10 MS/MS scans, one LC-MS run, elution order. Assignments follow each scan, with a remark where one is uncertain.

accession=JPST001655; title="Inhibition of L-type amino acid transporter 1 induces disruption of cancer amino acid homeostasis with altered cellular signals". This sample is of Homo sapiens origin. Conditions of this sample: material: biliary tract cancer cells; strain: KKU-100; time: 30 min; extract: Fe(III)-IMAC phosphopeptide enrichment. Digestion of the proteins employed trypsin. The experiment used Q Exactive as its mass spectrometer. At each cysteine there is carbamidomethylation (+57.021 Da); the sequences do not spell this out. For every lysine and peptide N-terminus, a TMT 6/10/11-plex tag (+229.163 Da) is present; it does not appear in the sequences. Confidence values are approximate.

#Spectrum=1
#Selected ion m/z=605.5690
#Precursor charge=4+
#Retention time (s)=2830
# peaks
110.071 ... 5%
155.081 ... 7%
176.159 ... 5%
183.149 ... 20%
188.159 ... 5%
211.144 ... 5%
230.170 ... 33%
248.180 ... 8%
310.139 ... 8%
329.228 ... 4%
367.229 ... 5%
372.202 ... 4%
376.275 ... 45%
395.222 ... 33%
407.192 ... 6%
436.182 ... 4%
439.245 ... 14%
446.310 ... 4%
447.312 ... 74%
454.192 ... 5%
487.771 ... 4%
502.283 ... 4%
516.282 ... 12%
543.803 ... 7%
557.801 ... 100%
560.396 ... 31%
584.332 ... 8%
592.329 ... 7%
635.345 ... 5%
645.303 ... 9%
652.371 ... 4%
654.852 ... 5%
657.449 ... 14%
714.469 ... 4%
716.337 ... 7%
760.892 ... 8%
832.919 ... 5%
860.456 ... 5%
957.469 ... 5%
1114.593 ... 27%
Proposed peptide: HERPAGPGT[+79.9663]PPPDSGPLAK
Reliability: confident
Molecular formula: C98[13C]8H170N27[15N]2O33P
Calculated mass: 2418.2463 Da
From protein: eIF-2-alpha kinase GCN2 (EIF2AK4, Q9P2K8)
Labelled peaks: immonium H 110.071, internal GP 155.081, internal PL-CO 183.149, internal PL 211.144, intact tag 230.170, internal PPD 310.139, y4²⁺ 329.228, b1 367.229, y1 376.275, internal PPPD 407.192, b6²⁺ 439.245, y2 447.312, internal PPDSG 454.192, b7²⁺ 487.771, b8²⁺ 516.282, b9-H3PO4²⁺ 557.801, y3 560.396, b3-NH3 635.345, b3 652.371, b11-H3PO4²⁺ 654.852, y4 657.449, y5 714.469, b13-H3PO4²⁺ 760.892, b15-H3PO4²⁺ 832.919, b6-NH3 860.456, b9-H3PO4 1114.593

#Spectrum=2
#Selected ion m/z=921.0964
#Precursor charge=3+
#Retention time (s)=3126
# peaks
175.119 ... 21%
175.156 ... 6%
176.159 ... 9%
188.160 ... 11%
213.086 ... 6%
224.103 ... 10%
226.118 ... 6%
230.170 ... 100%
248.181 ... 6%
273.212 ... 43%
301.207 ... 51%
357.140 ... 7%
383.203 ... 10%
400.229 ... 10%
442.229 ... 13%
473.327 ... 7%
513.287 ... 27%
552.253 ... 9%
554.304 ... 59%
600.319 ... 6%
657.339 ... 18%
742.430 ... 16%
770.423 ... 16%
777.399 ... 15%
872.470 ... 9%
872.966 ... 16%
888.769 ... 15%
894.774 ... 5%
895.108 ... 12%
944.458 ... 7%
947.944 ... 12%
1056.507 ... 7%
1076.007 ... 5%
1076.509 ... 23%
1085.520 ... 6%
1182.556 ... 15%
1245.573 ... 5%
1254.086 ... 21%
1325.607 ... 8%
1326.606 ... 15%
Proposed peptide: APDSGLPSGGGGRPGCAYPGS[+79.9663]PGPGAR
Reliability: fairly confident
Molecular formula: C110[13C]4H179N35[15N]O40PS
Calculated mass: 2760.2642 Da
From protein: F-box only protein 46 (FBXO46, Q6PJ61)
Labelled peaks: y1 175.119, internal PD 213.086, internal PGA 226.118, intact tag 230.170, a1 273.212, b1 301.207, internal PDSG 357.140, y4-NH3 383.203, y4 400.229, b3 513.287, y6 554.304, b4 600.319, b5 657.339, a6 742.430, b6 770.423, y9-H3PO4 777.399, y24-H3PO4²⁺ 1076.007, y14-H3PO4 1325.607

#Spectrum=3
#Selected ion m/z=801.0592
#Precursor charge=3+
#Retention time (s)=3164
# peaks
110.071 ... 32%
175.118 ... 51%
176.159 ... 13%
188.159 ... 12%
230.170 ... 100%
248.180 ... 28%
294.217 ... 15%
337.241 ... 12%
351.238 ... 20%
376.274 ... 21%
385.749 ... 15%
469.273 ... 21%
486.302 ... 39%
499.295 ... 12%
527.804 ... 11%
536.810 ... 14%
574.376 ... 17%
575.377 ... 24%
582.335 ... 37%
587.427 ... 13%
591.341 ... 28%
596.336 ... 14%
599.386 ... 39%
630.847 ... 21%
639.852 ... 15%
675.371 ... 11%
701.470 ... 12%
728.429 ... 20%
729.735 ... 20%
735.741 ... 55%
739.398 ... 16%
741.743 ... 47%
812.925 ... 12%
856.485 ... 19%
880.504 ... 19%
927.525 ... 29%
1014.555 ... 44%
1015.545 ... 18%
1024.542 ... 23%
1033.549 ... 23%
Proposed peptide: KNS[+79.9663]TGS[+79.9663]GHSAQELPTIR
Reliability: tentative
Alternatives: KNS[+79.9663]T[+79.9663]GSGHSAQELPTIR [doubtful]; KNS[+79.9663]TGSGHS[+79.9663]AQELPTIR [doubtful]
From protein: Unconventional prefoldin RPB5 interactor 1 (URI1, O94763)
Labelled peaks, assuming the first: immonium H 110.071, y1 175.118, intact tag 230.170, b1²⁺ 294.217, b2²⁺ 351.238, b3-H3PO4²⁺ 385.749, y4-NH3 469.273, y4 486.302, b1 587.427, y5 599.386, b2 701.470, y6 728.429, y7 856.485, y8 927.525, y9 1014.555

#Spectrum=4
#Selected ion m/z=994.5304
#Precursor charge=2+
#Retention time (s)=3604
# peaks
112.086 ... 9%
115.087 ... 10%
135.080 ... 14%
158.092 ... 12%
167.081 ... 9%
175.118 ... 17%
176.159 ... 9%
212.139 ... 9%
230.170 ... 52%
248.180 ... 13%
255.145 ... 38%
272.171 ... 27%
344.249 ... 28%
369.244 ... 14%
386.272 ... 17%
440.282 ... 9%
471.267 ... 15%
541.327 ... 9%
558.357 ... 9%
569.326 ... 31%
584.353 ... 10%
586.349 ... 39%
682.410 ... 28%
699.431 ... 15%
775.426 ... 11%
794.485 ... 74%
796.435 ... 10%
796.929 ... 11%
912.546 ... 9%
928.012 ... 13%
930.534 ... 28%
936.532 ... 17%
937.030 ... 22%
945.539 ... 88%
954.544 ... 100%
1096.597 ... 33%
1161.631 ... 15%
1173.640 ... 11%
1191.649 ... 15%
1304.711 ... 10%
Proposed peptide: RAELPGSSS[+79.9663]PLLAQPR
Reliability: fairly confident
Alternatives: RAELPGS[+79.9663]SSPLLAQPR [doubtful]
Molecular formula: C80[13C]4H144N24[15N]O28P
Calculated mass: 1987.0455 Da
From protein: Rho GTPase-activating protein 39 (ARHGAP39, Q9C0H5)
Labelled peaks, assuming the first: immonium R-NH3 112.086, y1-NH3 158.092, y1 175.118, intact tag 230.170, y2-NH3 255.145, y2 272.171, b1 386.272, b2-NH3 440.282, y4 471.267, a3 558.357, b3-NH3 569.326, y5 584.353, b3 586.349, b4-NH3 682.410, b4 699.431, y7 794.485, prec-H3PO4²⁺ 945.539, b9-H3PO4 1096.597, y12-H3PO4 1191.649

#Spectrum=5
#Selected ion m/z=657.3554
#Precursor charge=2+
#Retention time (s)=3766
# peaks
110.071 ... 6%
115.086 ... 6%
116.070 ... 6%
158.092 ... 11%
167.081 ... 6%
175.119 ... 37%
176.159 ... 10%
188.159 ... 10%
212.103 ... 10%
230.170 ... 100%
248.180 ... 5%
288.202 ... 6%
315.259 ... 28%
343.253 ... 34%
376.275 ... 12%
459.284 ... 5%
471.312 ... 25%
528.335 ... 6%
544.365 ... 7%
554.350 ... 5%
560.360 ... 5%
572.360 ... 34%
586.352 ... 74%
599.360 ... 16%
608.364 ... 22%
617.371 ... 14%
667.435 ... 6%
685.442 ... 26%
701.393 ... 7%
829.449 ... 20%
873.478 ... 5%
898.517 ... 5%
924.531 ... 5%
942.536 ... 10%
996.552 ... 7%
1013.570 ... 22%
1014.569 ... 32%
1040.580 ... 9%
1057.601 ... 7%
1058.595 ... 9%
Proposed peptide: IQTLTS[+79.9663]SVR
Reliability: tentative
Alternatives: IQTLTSS[+79.9663]VR [doubtful]; IQTLT[+79.9663]SSVR [doubtful]
From protein: NADPH--cytochrome P450 reductase (POR, P16435)
Labelled peaks, assuming the first: y1-NH3 158.092, y1 175.119, intact tag 230.170, a1 315.259, b1 343.253, b2 471.312, a3 544.365, b3-H2O 554.350, b3 572.360, prec-H3PO4²⁺ 608.364, b4-H2O 667.435, b4 685.442, y8-H3PO4 873.478, b7-H3PO4 942.536

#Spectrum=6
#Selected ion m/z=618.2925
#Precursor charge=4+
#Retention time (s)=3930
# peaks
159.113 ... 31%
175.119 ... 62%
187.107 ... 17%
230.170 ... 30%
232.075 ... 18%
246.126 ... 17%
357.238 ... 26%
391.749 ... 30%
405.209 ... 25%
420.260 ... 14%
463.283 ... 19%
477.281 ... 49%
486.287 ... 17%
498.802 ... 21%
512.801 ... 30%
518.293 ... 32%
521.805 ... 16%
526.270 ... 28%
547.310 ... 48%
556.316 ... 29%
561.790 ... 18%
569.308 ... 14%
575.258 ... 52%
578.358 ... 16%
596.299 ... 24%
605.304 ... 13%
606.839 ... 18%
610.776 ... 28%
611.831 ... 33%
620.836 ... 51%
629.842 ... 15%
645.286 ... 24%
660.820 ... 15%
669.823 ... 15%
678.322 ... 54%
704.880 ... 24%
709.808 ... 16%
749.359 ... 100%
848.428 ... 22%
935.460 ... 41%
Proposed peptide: KGS[+79.9663]S[+79.9663]GNASEVSVACLTER
Reliability: confident
Molecular formula: C89[13C]8H168N26[15N]2O40P2S
Calculated mass: 2469.1378 Da
From protein: Cytospin-A (SPECC1L, Q69YQ0)
Labelled peaks: internal VS-CO 159.113, y1 175.119, internal VS 187.107, intact tag 230.170, internal AC 232.075, b3-H3PO4²⁺ 357.238, y3 405.209, y4 518.293, b6-H3PO4²⁺ 526.270, b7-H3PO4²⁺ 561.790, b6²⁺ 575.258, b8-H3PO4²⁺ 605.304, b7²⁺ 610.776, b8-H2O²⁺ 645.286, b9-H3PO4²⁺ 669.823, y5 678.322, b9-H2O²⁺ 709.808, y6 749.359, y7 848.428, y8 935.460

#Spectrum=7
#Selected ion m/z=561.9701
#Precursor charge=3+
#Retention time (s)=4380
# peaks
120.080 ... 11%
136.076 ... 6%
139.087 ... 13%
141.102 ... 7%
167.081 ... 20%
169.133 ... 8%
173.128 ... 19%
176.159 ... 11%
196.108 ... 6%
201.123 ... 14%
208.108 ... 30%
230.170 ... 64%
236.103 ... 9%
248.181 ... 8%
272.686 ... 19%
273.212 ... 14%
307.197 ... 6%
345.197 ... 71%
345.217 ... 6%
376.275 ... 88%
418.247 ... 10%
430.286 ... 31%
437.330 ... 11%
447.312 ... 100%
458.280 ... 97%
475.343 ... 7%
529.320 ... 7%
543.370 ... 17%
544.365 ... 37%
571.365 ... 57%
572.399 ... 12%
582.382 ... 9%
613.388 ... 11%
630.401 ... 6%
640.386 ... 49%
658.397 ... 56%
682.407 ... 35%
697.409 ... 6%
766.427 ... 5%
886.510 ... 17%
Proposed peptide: DLISLDSS[+79.9663]PAK
Reliability: fairly confident
Molecular formula: C65[13C]8H125N14[15N]2O26P
Calculated mass: 1682.8898 Da
From protein: Transcription factor SOX-13 (SOX13, Q9UN79)
Labelled peaks: internal IS-CO 173.128, internal IS 201.123, intact tag 230.170, y3²⁺ 272.686, y4-H3PO4²⁺ 307.197, b1 345.197, y1 376.275, a2 430.286, y2 447.312, b2 458.280, a3 543.370, y3 544.365, b3 571.365, y4-H3PO4 613.388, a4 630.401, b4-H2O 640.386, b4 658.397, b6 886.510

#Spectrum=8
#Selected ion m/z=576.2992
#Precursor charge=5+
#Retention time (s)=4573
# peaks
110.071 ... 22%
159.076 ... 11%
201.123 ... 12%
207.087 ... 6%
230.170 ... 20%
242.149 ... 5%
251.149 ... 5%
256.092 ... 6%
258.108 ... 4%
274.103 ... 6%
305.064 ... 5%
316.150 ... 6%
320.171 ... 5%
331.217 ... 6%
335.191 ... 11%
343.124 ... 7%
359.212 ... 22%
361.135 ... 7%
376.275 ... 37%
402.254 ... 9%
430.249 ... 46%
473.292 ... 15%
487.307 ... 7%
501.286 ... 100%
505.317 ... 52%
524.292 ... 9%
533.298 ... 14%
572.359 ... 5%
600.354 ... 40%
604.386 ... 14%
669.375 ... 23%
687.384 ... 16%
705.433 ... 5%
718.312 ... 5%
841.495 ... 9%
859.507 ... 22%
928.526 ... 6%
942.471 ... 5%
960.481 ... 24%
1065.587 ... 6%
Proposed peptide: EAAVSASDILQESAIHS[+79.9663]PGTVEK
Reliability: confident
Molecular formula: C115[13C]8H204N29[15N]2O45P
Calculated mass: 2876.4574 Da
From protein: Protein CUSTOS (CUSTOS, Q96C57)
Labelled peaks: immonium H 110.071, internal SA 159.076, internal TV 201.123, intact tag 230.170, internal LQ 242.149, internal IH 251.149, internal ASD-H2O 256.092, internal QE 258.108, internal ASD 274.103, internal HS[+79.9663] 305.064, internal SDI 316.150, a1 331.217, b1 359.212, internal SASD 361.135, y1 376.275, a2 402.254, b2 430.249, a3 473.292, y2-H2O 487.307, b3 501.286, y2 505.317, y8-H3PO4²⁺ 533.298, a4 572.359, b4 600.354, y3 604.386, b5-H2O 669.375, b5 687.384, y4 705.433, y6-H2O 841.495, y6 859.507, y7-H3PO4 928.526, b8-H2O 942.471, b8 960.481, y8-H3PO4 1065.587

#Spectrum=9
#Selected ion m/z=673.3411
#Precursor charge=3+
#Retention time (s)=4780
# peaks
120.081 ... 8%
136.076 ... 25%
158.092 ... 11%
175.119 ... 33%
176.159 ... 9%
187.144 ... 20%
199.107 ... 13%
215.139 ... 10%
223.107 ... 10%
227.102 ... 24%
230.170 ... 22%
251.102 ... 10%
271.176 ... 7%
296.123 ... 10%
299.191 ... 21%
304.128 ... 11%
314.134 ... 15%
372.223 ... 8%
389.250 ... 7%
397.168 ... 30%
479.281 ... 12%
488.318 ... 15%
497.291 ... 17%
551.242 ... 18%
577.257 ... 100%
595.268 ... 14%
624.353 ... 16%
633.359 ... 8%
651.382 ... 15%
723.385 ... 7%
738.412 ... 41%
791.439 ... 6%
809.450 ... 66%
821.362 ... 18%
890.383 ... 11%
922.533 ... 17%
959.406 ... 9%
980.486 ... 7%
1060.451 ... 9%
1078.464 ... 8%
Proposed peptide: S[+79.9663]PTPESSTIASYVTLR
Reliability: confident
Molecular formula: C82[13C]4H142N20[15N]O32P
Calculated mass: 2016.9972 Da
From protein: Pleckstrin homology domain-containing family A member 5 (PLEKHA5, Q9HAU0)
Labelled peaks: immonium Y 136.076, y1-NH3 158.092, y1 175.119, internal TI-CO 187.144, internal PT 199.107, internal TI 215.139, internal SY-CO 223.107, internal PE 227.102, intact tag 230.170, internal SY 251.102, y2-NH3 271.176, internal PES-H2O 296.123, internal PES 314.134, y3-NH3 372.223, y3 389.250, b1 397.168, y4 488.318, b3-H3PO4 497.291, b3-H2O 577.257, b3 595.268, y5 651.382, b5-H3PO4 723.385, y6 738.412, y7-H2O 791.439, y7 809.450, b5 821.362, b6-H2O 890.383, y8 922.533, b8-H2O 1078.464

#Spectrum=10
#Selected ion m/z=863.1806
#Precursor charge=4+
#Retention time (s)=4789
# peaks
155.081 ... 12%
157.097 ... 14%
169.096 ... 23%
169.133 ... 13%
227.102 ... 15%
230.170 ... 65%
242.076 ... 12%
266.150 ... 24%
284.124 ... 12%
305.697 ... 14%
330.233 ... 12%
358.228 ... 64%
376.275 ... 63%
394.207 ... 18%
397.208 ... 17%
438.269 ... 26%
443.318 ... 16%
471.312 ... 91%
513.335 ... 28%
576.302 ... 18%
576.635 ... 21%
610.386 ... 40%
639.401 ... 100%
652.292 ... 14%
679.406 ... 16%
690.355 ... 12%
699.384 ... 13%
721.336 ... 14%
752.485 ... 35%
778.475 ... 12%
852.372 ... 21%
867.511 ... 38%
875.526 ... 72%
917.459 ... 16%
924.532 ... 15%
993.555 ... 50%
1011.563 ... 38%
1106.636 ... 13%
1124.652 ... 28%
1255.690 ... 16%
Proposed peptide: QLPALDGSLMGPESPPAQEEEAPVS[+79.9663]PHK
Reliability: confident
Molecular formula: C142[13C]8H240N35[15N]2O51PS
Calculated mass: 3448.6991 Da
From protein: Protein KRI1 homolog (KRI1, Q8N9T8)
Labelled peaks: internal GP 155.081, internal PA 169.096, internal PE 227.102, intact tag 230.170, internal PPA 266.150, internal GPE 284.124, y3²⁺ 305.697, a1 330.233, b1 358.228, y1 376.275, internal PPAQ 394.207, internal PALD 397.208, y6-H3PO4²⁺ 438.269, a2 443.318, b2 471.312, y2 513.335, y3 610.386, b4 639.401, internal PPAQEE 652.292, y4-H3PO4 679.406, y25⁴⁺ 721.336, b5 752.485, y5-H3PO4 778.475, b6 867.511, y6-H3PO4 875.526, b7 924.532, b8-H2O 993.555, b8 1011.563, b9-H2O 1106.636, b9 1124.652, b10 1255.690